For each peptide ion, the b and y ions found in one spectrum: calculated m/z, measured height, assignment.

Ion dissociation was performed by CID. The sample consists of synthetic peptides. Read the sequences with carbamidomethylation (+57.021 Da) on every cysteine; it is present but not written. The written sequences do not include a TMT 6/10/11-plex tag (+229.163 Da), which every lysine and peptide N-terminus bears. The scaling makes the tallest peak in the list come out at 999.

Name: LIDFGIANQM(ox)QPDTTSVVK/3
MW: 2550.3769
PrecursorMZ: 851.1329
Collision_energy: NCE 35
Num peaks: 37
331.226 45 y4²⁺
343.254 123 b1
376.276 797 y1
432.274 22 y6²⁺
456.338 180 b2
475.344 831 y2
489.787 146 y7²⁺
538.313 337 y8²⁺
571.365 112 b3
574.413 191 y3
602.343 157 y9²⁺
661.445 281 y4
675.860 168 y10²⁺
718.434 202 b4
739.890 202 y11²⁺
762.492 258 y5
775.455 180 b5
796.911 202 y12²⁺
832.430 999 y13²⁺
863.540 90 y6
888.539 326 b6
888.972 79 y14²⁺
917.483 45 y15²⁺
959.576 393 b7
978.567 22 y7
991.017 34 y16²⁺
1048.530 101 y17²⁺
1073.619 123 b8
1075.620 573 y8
1105.072 101 y18²⁺
1201.678 180 b9
1203.678 79 y9
1348.713 79 b10
1350.714 56 y10
1476.772 303 b11
1478.772 90 y11
1573.825 22 b12

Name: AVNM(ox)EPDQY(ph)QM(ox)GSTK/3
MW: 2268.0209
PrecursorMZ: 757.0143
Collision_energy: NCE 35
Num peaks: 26
301.207 37 b1
376.276 407 y1
384.710 111 y5²⁺
400.276 130 b2
448.739 185 y6²⁺
477.323 462 y2
514.319 74 b3
564.355 222 y3
570.254 185 y7²⁺
621.377 814 y4
634.283 111 y8²⁺
661.354 92 b4
691.797 37 y9²⁺
740.323 740 y10²⁺
768.412 259 y5
790.397 999 b5
804.844 37 y11²⁺
878.362 92 y12²⁺
896.471 259 y6
935.383 111 y13²⁺
984.918 19 y14²⁺
1002.476 203 b7
1130.535 222 b8
1139.500 55 y7
1373.565 203 b9
1501.623 92 b10

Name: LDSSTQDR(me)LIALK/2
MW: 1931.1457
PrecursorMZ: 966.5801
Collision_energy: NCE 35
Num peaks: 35
343.254 90 b1
376.276 270 y1
458.281 200 b2
478.845 140 y6²⁺
489.360 160 y2
536.358 10 y7²⁺
545.313 30 b3
560.397 200 y3
573.801 20 b8²⁺
630.343 20 b9²⁺
632.345 60 b4
650.911 20 y9²⁺
673.481 50 y4
686.885 20 b10²⁺
694.427 30 y10²⁺
722.404 70 b11²⁺
733.393 30 b5
737.943 999 y11²⁺
778.946 110 b12²⁺
786.565 380 y5
795.457 60 y12²⁺
861.452 110 b6
956.682 450 y6
976.478 320 b7
1071.709 30 y7
1146.595 290 b8
1199.767 20 y8
1259.679 40 b9
1300.815 20 y9
1372.763 100 b10
1387.847 20 y10
1443.800 60 b11
1474.879 170 y11
1556.885 250 b12
1589.906 80 y12

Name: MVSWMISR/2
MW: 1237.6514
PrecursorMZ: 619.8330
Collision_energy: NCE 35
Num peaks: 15
175.119 67 y1
262.151 166 y2
361.211 400 b1
375.235 133 y3
439.731 100 y7²⁺
460.279 366 b2
506.276 300 y4
547.311 466 b3
692.355 300 y5
733.390 666 b4
779.387 533 y6
864.431 999 b5
878.455 666 y7
977.515 433 b6
1064.547 266 b7

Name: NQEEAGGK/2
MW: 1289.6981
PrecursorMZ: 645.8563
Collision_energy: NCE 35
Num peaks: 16
344.213 350 b1
345.703 70 y5²⁺
376.276 160 y1
433.297 160 y2
472.272 360 b2
474.253 20 y7²⁺
490.319 529 y3
561.356 999 y4
601.314 789 b3
690.398 649 y5
730.357 739 b4
801.394 450 b5
819.441 420 y6
858.415 120 b6
915.437 140 b7
947.500 230 y7

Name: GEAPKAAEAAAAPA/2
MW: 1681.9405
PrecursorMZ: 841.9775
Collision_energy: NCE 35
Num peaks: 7
606.853 30 b8²⁺
642.372 50 b9²⁺
677.890 140 b10²⁺
713.409 430 b11²⁺
748.927 999 b12²⁺
797.454 10 b13²⁺
1496.847 20 b12

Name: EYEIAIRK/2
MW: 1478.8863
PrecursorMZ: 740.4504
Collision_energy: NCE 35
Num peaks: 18
358.753 40 y4²⁺
359.213 380 b1
376.276 769 y1
415.295 280 y5²⁺
522.276 180 b2
532.377 160 y2
552.816 240 b7²⁺
561.348 999 y7²⁺
645.461 150 y3
651.319 829 b3
716.498 300 y4
764.403 220 b4
829.582 569 y5
835.440 320 b5
948.524 230 b6
958.625 240 y6
1104.625 589 b7
1121.688 599 y7

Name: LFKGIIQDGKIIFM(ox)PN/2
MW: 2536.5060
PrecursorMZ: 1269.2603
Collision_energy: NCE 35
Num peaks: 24
490.323 10 b2
687.431 20 b8²⁺
760.921 20 y11²⁺
847.581 100 b3
894.571 300 b10²⁺
904.602 30 b4
951.113 529 b11²⁺
1007.655 799 b12²⁺
1017.686 110 b5
1024.603 20 y14²⁺
1081.189 979 b13²⁺
1098.137 20 y15²⁺
1130.770 120 b6
1154.707 999 b14²⁺
1164.665 340 y8
1203.234 30 b15²⁺
1258.829 30 b7
1373.856 919 b8
1407.750 20 y10
1430.877 20 b9
1520.834 30 y11
1690.940 20 y13
1788.135 30 b10
1901.219 30 b11